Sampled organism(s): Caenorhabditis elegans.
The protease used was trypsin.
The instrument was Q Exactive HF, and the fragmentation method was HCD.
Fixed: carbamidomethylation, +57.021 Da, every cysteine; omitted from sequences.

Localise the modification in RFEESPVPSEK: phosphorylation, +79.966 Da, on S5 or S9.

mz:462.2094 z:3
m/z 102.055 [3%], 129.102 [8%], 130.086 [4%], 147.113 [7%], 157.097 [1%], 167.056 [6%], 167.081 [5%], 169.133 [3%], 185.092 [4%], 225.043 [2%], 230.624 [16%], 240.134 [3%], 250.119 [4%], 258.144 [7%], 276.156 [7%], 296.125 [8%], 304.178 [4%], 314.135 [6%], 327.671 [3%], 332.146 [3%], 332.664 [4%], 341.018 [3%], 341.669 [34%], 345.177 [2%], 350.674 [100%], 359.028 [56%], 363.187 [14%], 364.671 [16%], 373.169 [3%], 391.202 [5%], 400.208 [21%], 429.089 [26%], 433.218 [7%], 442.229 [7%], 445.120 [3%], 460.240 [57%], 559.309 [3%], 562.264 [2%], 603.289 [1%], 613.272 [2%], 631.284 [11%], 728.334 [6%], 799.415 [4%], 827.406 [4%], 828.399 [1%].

Site = S5; peptide = RFEES[Phospho]PVPSEK. A modification at S5 accounts for y4^2 at 230.624, y3 at 363.187 and y4 at 460.240, whereas one at S9 does not.

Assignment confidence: 99%
Assigned peaks:
* 102.055 = immonium E
* 129.102 = y1-H2O
* 130.086 = y1-NH3
* 147.113 = y1
* 230.624 = y4^2
* 258.144 = y2-H2O
* 276.156 = y2
* 296.125 = internal PSE-H2O
* 304.178 = b2
* 314.135 = internal PSE
* 345.177 = y3-H2O
* 363.187 = y3
* 364.671 = b6-H3PO4^2
* 433.218 = b3
* 442.229 = y4-H2O
* 460.240 = y4
* 559.309 = y5
* 562.264 = b4
* 631.284 = b5-H3PO4
* 728.334 = b6-H3PO4
* 827.406 = b7-H3PO4